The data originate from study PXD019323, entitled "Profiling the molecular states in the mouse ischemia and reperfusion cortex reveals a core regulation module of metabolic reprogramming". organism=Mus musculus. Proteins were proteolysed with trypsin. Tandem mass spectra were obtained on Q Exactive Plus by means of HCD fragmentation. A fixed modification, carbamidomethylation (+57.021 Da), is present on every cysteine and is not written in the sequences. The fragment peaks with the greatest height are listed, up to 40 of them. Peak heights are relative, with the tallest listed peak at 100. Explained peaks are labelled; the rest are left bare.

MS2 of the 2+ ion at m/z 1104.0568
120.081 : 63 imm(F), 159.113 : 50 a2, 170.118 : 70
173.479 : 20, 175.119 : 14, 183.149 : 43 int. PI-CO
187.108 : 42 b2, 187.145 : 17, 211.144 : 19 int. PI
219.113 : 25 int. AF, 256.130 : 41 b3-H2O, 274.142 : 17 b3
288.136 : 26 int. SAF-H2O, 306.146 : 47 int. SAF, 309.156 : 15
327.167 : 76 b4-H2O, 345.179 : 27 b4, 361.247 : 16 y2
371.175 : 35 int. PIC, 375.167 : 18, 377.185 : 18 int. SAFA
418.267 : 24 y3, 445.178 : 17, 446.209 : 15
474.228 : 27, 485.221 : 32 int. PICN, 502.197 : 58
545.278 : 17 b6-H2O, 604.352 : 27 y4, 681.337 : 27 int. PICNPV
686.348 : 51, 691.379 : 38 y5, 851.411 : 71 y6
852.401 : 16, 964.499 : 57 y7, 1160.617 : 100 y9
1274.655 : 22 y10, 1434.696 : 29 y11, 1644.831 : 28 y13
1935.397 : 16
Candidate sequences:
1. SVSAFAPICNPVLCSWGK(+86.04)K, 0.85
Formula: C99H155N25O28S2
Theoretical neutral mass: 2206.0915 Da
Precursor error: +3.4 ppm
Matched intensity: 74%
Species: Mus musculus
Order taken from the database: S1-V2, F5-A6, P7-I8, P11-V12, K18-K19